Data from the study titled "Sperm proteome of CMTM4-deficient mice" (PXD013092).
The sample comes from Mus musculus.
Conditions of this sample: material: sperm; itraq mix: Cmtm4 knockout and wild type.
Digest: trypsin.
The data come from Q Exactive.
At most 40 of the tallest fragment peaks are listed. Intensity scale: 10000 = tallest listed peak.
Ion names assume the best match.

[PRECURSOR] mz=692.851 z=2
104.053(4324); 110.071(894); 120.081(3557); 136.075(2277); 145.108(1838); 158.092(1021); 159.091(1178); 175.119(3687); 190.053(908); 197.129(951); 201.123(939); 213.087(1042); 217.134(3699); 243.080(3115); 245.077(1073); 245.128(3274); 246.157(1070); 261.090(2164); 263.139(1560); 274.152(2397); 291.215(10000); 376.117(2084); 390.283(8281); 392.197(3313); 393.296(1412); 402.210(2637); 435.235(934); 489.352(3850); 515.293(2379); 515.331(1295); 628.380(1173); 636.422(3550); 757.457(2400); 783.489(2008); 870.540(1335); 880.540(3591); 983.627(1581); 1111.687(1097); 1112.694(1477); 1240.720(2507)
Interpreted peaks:
  104.053 imm(M)
  120.081 imm(F)
  145.108 cleaved tag
  213.087 int DP
  217.134 int PF-CO
  243.080 b2-H2O
  245.077 int ED
  245.128 int PF
  261.090 b2
  291.215 y1
  376.117 int MED
  390.283 y2
  392.197 int PFF
  489.352 y3
  636.422 y4
  783.489 y5
  880.540 y6
Top hit: (+42.01)-SMEDPFFVVK(+144.10)
Probability correct: 0.98
Modifications: acetylation on the N-terminus and an iTRAQ 4-plex tag on K10; Molecular formula: C62[13C]3H97N12[15N]O18S; Explained intensity: 62%; Backbone bonds with an ion: 7 of 9; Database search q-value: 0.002; Organism: Mus musculus; Precursor neutral mass: 1383.687 Da; Order taken from the database: S1-M2, E3-D4